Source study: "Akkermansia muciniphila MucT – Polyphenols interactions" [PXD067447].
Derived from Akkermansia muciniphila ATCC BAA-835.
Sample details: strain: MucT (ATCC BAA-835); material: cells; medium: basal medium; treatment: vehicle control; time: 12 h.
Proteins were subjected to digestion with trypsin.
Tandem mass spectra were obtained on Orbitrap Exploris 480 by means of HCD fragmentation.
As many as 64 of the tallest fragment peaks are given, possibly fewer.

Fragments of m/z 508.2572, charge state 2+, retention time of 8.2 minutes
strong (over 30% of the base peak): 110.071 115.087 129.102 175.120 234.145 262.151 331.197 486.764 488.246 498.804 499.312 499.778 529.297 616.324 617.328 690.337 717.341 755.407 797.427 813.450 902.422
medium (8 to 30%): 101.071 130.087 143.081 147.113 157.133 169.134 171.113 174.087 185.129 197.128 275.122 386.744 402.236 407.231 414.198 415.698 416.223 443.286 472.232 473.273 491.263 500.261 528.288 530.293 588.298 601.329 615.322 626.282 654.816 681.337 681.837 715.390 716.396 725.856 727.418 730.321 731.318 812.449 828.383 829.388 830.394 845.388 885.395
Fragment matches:
147.113	y1+ +K
234.145	y2+ +S
331.197	y3+ +P
402.236	y4+ +A
473.273	y5+ +A
588.298	y6+ +D
717.341	y7+ +E
902.422	y9+ +GQ
171.113	b2+ +IG
129.102	y1-H2O+
130.087	y1-NH3+
414.198	y8-H2O++
885.395	y9-NH3+
101.071	immonium Q
Proposed peptides:
  IGQEDAAPSK [very high]
Modified residues: none
Precursor error: +1.6 ppm
Explained intensity: 25%
Backbone bonds with an ion: 9 of 9
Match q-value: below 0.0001
Order taken from the database: none
Likely interfering peptide: TTGRIPESR [z=2] - y1+ 175.120, y2+ 262.151, b4+ 416.223, y4+ 488.246, y5+ 601.329, b7+ 755.407